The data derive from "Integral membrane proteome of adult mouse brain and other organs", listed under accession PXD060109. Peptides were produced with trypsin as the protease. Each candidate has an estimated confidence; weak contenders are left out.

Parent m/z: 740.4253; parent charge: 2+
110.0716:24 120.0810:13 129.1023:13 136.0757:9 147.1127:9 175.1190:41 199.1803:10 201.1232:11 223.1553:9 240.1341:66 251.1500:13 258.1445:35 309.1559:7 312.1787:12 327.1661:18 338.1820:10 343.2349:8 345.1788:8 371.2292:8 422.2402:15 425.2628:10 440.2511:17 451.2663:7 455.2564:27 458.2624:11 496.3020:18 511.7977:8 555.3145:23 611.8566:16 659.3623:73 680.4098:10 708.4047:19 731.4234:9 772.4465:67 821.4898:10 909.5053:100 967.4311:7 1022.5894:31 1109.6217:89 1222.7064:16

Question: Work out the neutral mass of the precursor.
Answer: In daltons, 1478.836, from (m/z − 1.00728) × 2.

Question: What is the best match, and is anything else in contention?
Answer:
- GSLISLHIYALHR [confident]

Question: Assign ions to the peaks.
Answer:
909.5053,y7
1109.6217,y9
659.3623,y5
772.4465,y6
240.1341,b3-18
175.1190,y1
258.1445,b3
1022.5894,y8
455.2564,y7^2+
110.0716,Imm-H
555.3145,y9^2+
708.4047,b7
496.3020,y4
440.2511,b5-18
611.8566,y10^2+
1222.7064,y10
251.1500,int LH
312.1787,y2
458.2624,b5
201.1232,int SL
821.4898,b8
425.2628,y3
680.4098,a7
338.1820,int SLH
731.4234,p-18^2+
136.0757,Imm-Y
223.1553,int LH-28
343.2349,a4
511.7977,y8^2+
371.2292,b4
451.2663,int ISLH

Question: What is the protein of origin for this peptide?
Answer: Cytochrome P450 4B1 (Cyp4b1, Q64462), residues 402 to 414.

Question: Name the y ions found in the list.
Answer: y1, y2, y3, y4, y5, y6, y7, y8, y9 and y10.

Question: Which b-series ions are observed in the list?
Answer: b3, b4, b5, b7 and b8.